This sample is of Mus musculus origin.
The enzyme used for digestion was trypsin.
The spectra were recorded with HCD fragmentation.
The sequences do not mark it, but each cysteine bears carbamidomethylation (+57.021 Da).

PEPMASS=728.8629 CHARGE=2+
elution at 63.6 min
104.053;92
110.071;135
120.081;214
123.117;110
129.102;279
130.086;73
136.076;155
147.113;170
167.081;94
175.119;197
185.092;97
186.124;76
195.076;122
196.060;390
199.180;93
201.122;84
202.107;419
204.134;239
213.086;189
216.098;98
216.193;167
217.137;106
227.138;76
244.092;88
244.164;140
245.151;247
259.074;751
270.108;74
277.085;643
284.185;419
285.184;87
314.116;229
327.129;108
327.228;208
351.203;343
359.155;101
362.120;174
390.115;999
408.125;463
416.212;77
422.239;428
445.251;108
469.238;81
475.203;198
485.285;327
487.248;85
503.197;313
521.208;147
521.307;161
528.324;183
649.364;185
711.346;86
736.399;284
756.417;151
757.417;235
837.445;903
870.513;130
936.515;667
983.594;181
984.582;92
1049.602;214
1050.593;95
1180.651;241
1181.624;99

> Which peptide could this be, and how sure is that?
EM(ox)MLVTSGAVAFGK [99%]

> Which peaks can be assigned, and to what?
147.113 = y1+, 204.134 = y2+, 351.203 = y3+, 422.239 = y4+, 521.307 = y5+, 649.364 = y7+, 736.399 = y8+, 837.445 = y9+, 936.515 = y10+, 1049.602 = y11+, 277.085 = b2+, 408.125 = b3+, 521.208 = b4+, 129.102 = y1-H2O+, 130.086 = y1-NH3+, 186.124 = y2-H2O+, 213.086 = b2-CH4SO+, 259.074 = b2-H2O+, 390.115 = b3-H2O+, 503.197 = b4-H2O+, 201.122 = internal VT, 216.098 = internal SGA, 445.251 = internal MLVT, 104.053 = immonium M, 120.081 = immonium F

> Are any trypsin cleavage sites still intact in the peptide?
Missed sites: 0.